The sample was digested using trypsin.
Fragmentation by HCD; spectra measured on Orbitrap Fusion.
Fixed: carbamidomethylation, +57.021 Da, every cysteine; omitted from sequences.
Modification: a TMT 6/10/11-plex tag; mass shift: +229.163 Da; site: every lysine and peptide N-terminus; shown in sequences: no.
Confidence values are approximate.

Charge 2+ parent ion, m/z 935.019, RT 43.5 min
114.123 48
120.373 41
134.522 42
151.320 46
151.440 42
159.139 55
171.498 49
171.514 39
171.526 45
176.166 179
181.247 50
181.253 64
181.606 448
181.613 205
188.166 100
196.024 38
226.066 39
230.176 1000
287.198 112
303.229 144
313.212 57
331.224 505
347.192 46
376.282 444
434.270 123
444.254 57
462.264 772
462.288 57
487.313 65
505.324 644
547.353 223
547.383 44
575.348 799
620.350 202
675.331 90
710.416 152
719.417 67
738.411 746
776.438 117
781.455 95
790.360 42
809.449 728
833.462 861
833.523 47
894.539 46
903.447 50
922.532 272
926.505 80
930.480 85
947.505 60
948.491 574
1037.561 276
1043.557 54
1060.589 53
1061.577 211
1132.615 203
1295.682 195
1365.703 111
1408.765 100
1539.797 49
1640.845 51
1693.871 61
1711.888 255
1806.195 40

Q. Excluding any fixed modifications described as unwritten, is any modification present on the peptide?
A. None to report.

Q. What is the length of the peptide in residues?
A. Residue count: 13.

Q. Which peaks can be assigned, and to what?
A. 303.229 is a1, 331.224 is b1, 376.282 is y1, 434.270 is a2, 444.254 is b2-H2O, 462.264 is b2, 487.313 is y2-H2O, 505.324 is y2, 547.353 is a3, 575.348 is b3, 620.350 is y3, 710.416 is a4, 719.417 is y4, 738.411 is b4, 776.438 is y5, 781.455 is a5, 809.449 is b5, 833.462 is y6, 894.539 is a6, 922.532 is b6, 926.505 is p-NH3++, 930.480 is y7-NH3, 947.505 is y7, 1043.557 is y8-NH3, 1060.589 is y8, 1132.615 is b9-H2O

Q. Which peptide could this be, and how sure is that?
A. TMLYAINGGVDEK
Confidence: near certain

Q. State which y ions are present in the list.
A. y1, y2, y3, y4, y5, y6, y7 and y8.

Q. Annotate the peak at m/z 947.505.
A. The peak at m/z 947.505 comes from y7, that is, the last 7 residues (NGGVDEK), charge 1+.

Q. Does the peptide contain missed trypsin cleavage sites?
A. None were missed.

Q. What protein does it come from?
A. Formate acetyltransferase 1 (pflB, P09373), residues 442 to 454.